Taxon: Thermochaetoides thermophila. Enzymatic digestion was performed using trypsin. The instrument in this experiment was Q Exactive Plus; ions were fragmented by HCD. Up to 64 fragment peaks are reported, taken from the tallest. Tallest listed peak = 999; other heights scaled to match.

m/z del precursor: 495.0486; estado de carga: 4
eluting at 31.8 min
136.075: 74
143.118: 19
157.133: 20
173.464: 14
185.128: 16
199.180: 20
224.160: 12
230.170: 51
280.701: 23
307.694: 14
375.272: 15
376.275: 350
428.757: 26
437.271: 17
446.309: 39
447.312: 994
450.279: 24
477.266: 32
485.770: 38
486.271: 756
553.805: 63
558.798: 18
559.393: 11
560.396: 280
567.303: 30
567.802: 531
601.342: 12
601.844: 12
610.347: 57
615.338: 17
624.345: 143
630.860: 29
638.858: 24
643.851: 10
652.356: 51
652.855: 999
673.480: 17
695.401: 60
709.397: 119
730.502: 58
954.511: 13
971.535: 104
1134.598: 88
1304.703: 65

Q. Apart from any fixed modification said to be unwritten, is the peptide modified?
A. Yes: a TMT 6/10/11-plex tag on the N-terminus and a TMT 6/10/11-plex tag on K13.

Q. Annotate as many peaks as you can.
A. 376.275 = y1 +K(tmt), 447.312 = y2 +A, 224.160 = y2²⁺, 560.396 = y3 +I, 280.701 = y3²⁺, 673.480 = y4 +L, 730.502 = y5 +G, 307.694 = b3²⁺ +(tmt)-RVE, 428.757 = b5²⁺ +LE, 971.535 = b6 +D, 486.271 = b6²⁺, 1134.598 = b7 +Y, 567.802 = b7²⁺, 624.345 = b8²⁺ +I, 1304.703 = b9 +G, 652.855 = b9²⁺, 709.397 = b10²⁺ +L, 954.511 = b6-NH3, 477.266 = b6-H2O²⁺, 558.798 = b7-H2O²⁺, 615.338 = b8-H2O²⁺, 643.851 = b9-H2O²⁺, 157.133 = IA-CO internal, 185.128 = IA internal, 136.075 = imm. Y, 230.170 = intact tag

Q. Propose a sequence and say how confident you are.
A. (tmt)-RVELEDYIGLIAK(tmt) [99%]

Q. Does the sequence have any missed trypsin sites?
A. After R1; 1 in total.

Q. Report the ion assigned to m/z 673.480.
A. Identity of m/z 673.480: y4 - the last 4 residues (LIAK), charge 1+.

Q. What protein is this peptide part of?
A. Fimbrin (CTHT_0045270, G0S9B9, Chaetomium thermophilum), residues 72 to 84.

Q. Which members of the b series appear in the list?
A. b3, b5, b6, b7, b8, b9 and b10.